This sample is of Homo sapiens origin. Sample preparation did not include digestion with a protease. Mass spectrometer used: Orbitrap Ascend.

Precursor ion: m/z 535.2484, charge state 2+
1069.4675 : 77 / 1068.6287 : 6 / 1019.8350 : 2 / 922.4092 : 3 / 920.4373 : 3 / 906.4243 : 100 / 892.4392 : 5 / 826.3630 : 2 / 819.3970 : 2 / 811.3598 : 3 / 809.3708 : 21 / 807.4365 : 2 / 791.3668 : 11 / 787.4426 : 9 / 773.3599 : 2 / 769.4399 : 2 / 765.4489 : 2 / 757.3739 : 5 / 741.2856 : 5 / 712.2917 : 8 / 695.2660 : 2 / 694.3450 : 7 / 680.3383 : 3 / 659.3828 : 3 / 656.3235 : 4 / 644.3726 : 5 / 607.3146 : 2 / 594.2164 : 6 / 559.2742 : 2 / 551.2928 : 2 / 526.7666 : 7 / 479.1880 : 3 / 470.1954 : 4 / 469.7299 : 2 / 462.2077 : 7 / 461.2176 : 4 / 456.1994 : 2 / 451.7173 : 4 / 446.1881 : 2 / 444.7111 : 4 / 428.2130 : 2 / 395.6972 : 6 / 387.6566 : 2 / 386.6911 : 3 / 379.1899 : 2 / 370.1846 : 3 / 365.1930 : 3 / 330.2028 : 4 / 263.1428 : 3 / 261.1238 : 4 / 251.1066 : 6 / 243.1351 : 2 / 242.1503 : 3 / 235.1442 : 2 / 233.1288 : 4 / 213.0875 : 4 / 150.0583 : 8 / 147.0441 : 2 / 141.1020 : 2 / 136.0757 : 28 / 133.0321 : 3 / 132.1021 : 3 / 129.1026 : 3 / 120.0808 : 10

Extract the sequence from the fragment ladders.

With m/z 535.2484 and charge 2+, the precursor has a neutral mass of 1068.482 Da.

We read the y series from the C-terminus, starting from water plus a proton (19.018):
y1 150.0583: +131.0405 = M
y2 251.1066: +101.0483 = T
y? 607.3146: +356.2080 = a gap of unknown composition
y? 694.3450: +87.0304 = S
y? 809.3708: +115.0258 = D
y? 906.4243: +97.0535 = P
Last y ion to whole peptide (MH+): 163.07 = Y

The b-ion series, read from the N-terminus, with a start of 1.007 (one proton):
b2 261.1238: +260.1165 = perhaps L/I + M(+15.99), or P + Y (order unknown)
b? 819.3970: +558.2732 = a gap of unknown composition
b? 920.4373: +101.0403 = T
Between the last b ion and the whole peptide (MH+ - H2O): 131.04 = M

Result: YPDS<356.2080>TM, incomplete where a mass is shown.

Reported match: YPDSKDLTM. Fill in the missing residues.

356.2080: KDL, 356.206 by calculation
Calculated mass 1068.480 Da; observed 1068.482 Da.

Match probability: 0.99
Matched peaks: 136.0757 = Imm-Y; 150.0583 = y1; 213.0875 = internal PD; 233.1288 = a2; 251.1066 = y2; 261.1238 = b2; 428.2130 = internal PDSK; 444.7111 = y8-H2O++; 446.1881 = internal DSKD; 451.7173 = b8-H2O++; 607.3146 = y5; 656.3235 = internal PDSKDL; 694.3450 = y6; 791.3668 = y7-H2O; 809.3708 = y7; 819.3970 = b7; 892.4392 = a8; 906.4243 = y8; 920.4373 = b8